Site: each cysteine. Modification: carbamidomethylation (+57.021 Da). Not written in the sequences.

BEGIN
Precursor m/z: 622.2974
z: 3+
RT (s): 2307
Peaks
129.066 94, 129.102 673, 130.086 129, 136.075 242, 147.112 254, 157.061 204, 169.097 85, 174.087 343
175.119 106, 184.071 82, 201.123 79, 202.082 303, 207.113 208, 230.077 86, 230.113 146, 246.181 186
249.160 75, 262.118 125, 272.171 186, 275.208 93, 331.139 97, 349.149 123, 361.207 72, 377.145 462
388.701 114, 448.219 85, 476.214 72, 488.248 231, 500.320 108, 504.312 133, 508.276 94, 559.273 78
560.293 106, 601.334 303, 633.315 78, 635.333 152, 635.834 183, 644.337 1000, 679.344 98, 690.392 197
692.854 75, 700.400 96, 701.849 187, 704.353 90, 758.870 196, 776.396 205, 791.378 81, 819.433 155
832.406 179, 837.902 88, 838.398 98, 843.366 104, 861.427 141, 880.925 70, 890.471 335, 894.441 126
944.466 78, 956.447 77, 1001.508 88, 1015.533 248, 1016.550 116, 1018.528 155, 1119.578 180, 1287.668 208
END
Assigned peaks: 147.112: y1 | 275.208: y2 | 504.312: y4 | 690.392: y5 | 819.433: y6 | 890.471: y7 | 1018.528: y8 | 1119.578: y9 | 560.293: y9 2+ | 1287.668: y11 | 644.337: y11 2+ | 701.849: y12 2+ | 758.870: y13 2+ | 832.406: y14 2+ | 202.082: b2 | 349.149: b3 | 129.102: y1-H2O | 130.086: y1-NH3 | 1001.508: y8-NH3 | 635.333: y11-H2O 2+ | 184.071: b2-H2O | 331.139: b3-H2O | 174.087: a2 | 169.097: internal PA | 230.077: internal ND | 230.113: internal TQ | 262.118: internal FN | 377.145: internal FND | 635.834: y11-H2O 2+ iso1
Proposed peptide: NSFNDPATQAEWTQKK (prob. 99%)
PTMs: none; Chemical formula: C81H121N23O28; Monoisotopic mass: 1863.8751 Da; Precursor mass error: -2.6 ppm; Residues whose order the peaks leave open: N1-S2, P6-A7, T13-Q14

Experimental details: This one is from Nasonia vitripennis. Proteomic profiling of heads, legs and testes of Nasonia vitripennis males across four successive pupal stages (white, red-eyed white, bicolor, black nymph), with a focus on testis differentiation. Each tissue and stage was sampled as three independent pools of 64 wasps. The digestion used trypsin. The experiment used Q Exactive HF as its mass spectrometer.